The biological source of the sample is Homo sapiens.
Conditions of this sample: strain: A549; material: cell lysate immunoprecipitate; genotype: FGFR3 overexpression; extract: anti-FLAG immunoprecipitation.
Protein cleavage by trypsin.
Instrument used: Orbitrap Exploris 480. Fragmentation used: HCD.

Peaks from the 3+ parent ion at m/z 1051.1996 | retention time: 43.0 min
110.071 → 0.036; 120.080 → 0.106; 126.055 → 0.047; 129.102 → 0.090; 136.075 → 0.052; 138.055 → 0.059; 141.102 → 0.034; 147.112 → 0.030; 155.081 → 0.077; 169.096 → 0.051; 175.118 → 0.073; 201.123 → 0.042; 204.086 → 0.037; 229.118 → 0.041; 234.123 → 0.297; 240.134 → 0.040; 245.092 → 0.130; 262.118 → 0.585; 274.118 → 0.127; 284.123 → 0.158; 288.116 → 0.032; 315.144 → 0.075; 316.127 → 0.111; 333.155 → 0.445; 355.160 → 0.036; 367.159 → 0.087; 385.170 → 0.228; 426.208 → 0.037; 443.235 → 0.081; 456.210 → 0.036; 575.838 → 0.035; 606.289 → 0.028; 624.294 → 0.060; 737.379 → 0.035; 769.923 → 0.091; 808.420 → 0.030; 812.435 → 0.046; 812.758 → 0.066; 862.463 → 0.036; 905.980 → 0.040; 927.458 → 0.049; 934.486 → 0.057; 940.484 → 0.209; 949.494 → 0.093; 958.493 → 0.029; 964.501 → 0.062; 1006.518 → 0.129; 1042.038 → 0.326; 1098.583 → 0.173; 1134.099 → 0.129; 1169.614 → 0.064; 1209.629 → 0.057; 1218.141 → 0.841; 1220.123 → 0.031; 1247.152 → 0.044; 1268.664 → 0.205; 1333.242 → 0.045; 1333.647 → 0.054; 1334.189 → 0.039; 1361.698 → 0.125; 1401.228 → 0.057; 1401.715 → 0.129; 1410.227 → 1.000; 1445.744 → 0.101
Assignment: NFAPGETPAAIANSSGQPYQPLREVLPGNR [0.99]
Mods: none
Error: -2.4 ppm
Cleavages seen: 17 of 29
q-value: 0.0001
Source protein: Spermatogenesis-associated serine-rich protein 2 (SPATS2, Q86XZ4)
Stretches of unproven order: N1-F2, G5-E6, G16-Q17, P18-Q20, P21-L26, P27-N29
Fragment ions:
m/z 120.08: immonium F
m/z 136.08: immonium Y
m/z 141.10: int(AP-CO)
m/z 155.08: int(PG)
m/z 169.10: int(AP)
m/z 175.12: y1
m/z 201.12: int(EV-CO)
m/z 229.12: int(EV)
m/z 234.12: a2
m/z 240.13: int(PAA)
m/z 245.09: b2-NH3
m/z 262.12: b2
m/z 284.12: int(PGE)
m/z 288.12: int(GET)
m/z 315.14: b3-H2O
m/z 316.13: b3-NH3
m/z 333.16: b3
m/z 355.16: int(APGE)
m/z 385.17: int(PGET)
m/z 426.21: y4-NH3
m/z 443.24: y4
m/z 575.84: y10^2
m/z 769.92: y13^2
m/z 862.46: y15^2
m/z 905.98: y16^2
m/z 940.48: y17-H2O^2
m/z 949.49: y17^2
m/z 1006.52: y18^2
m/z 1042.04: y19^2
m/z 1098.58: y20^2
m/z 1134.10: y21^2
m/z 1169.61: y22^2
m/z 1209.63: y23-NH3^2
m/z 1218.14: y23^2
m/z 1268.66: y24^2
m/z 1361.70: y26^2
m/z 1401.23: y27-H2O^2
m/z 1401.72: y27-NH3^2
m/z 1410.23: y27^2
m/z 1445.74: y28^2